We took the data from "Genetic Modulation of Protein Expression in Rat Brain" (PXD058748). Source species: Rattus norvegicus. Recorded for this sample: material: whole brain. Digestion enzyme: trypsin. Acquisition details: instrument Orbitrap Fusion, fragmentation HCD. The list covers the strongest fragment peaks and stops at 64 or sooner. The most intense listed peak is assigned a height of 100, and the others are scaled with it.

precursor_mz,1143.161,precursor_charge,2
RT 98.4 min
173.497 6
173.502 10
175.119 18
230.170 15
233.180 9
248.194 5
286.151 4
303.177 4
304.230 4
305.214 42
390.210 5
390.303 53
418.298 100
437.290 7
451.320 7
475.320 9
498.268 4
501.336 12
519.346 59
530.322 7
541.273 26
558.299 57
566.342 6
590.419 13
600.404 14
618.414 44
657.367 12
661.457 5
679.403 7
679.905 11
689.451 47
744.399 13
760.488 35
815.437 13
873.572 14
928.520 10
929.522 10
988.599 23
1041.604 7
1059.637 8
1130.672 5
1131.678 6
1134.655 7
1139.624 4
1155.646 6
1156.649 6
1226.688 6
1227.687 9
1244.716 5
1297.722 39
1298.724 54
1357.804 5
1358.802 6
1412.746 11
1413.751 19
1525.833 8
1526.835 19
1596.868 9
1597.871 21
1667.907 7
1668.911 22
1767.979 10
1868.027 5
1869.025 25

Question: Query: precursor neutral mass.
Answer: 2284.307 Da [(m/z − 1.00728) × 2].

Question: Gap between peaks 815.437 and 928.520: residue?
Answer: Observed 113.083, residue mass 113.084, matched to leucine or isoleucine (L/I).

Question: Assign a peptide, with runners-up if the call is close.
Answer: [TMTpro]-ITVAALDAANLLASVPASQR
Estimated confidence: 99%
Lower-ranked matches: none

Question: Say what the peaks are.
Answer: 175.119 -> y1; 303.177 -> y2; 390.210 -> y3; 558.299 -> y5; 657.367 -> y6; 744.399 -> y7; 815.437 -> y8; 928.520 -> y9; 1041.604 -> y10; 1155.646 -> y11; 1226.688 -> y12; 1297.722 -> y13; 1412.746 -> y14; 1525.833 -> y15; 1596.868 -> y16; 1667.907 -> y17; 1868.027 -> y19; 418.298 -> b1; 519.346 -> b2; 618.414 -> b3; 689.451 -> b4; 760.488 -> b5; 873.572 -> b6; 988.599 -> b7; 1059.637 -> b8; 1130.672 -> b9; 1244.716 -> b10; 1357.804 -> b11; 286.151 -> y2-NH3; 541.273 -> y5-NH3; 501.336 -> b2-H2O; 600.404 -> b3-H2O; 1227.687 -> b10-NH3; 390.303 -> a1; 590.419 -> a3; 661.457 -> a4; 1134.655 -> precursor-NH3++; 305.214 -> intact tag; 929.522 -> y9 isotope; 1131.678 -> b9 isotope; 1156.649 -> y11 isotope; 1298.724 -> y13 isotope; 1358.802 -> b11 isotope; 1413.751 -> y14 isotope

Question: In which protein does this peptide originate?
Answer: Chondroitin sulfate proteoglycan 4 (Cspg4, Q00657), residues 1727 to 1746.